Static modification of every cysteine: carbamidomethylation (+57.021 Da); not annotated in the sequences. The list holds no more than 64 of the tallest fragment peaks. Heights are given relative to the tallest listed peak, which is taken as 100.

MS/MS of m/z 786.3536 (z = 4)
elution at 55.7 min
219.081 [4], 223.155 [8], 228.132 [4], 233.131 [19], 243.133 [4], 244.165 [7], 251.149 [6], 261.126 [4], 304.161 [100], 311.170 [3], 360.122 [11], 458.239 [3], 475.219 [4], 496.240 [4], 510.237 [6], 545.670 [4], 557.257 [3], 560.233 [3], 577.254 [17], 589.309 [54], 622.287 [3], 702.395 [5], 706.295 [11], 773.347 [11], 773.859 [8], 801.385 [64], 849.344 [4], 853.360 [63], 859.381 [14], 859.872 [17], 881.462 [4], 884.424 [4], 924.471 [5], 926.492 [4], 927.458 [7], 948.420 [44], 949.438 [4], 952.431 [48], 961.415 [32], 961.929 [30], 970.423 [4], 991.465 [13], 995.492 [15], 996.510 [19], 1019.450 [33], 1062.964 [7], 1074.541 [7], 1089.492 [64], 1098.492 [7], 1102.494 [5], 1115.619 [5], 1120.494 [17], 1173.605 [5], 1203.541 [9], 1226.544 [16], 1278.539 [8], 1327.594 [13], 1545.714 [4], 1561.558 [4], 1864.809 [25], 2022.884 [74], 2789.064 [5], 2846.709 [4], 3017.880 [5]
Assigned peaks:
  304.161 y2 +ER
  577.254 y5 +TGD
  706.295 y6 +E
  853.360 y7 +F
  952.431 y8 +V
  1089.492 y9 +H
  1226.544 y10 +H
  1327.594 y11 +T
  1545.714 y13 +AF
  773.347 y13²⁺
  859.381 y15²⁺ +GD
  1864.809 y16 +F
  622.287 y16³⁺
  961.415 y17²⁺ +G
  2022.884 y18 +T
  589.309 b5
  801.385 b7 +PD
  948.420 b8 +M(ox)
  1019.450 b9 +A
  510.237 b9²⁺
  1120.494 b10 +T
  560.233 y5-NH3
  884.424 b8-CH4SO
  1102.494 b10-H2O
  1203.541 b11-H2O
  991.465 a9
  360.122 internal PDM(ox)
Putative peptide: VFRGEPDM(ox)ATTGFGDAFTHHVFETGDER
Reliability: 0.99
Alternatives: -
Modifications: oxidation on M8 | Elemental formula: C137H196N38O46S | Monoisotopic mass: 3141.3887 Da | Error: -1.1 ppm | Share of listed intensity explained: 75% | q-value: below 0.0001 | From protein: Uncharacterized protein (SMACR_04591, A0A8S9A4V3) | Protein positions: 107-134 | Observed mass: 3141.385 Da

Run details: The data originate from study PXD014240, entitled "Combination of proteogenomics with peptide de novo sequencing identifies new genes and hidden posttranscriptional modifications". Sample source (organism): Sordaria macrospora. The sample: strain: R19027 (wild type); genotype: wild type; genome: PRJNA391581; material: mycelium; time: 7 days; medium: BMM liquid medium; method: trypsin digestion, pH 8. Peptides were produced with trypsin as the protease.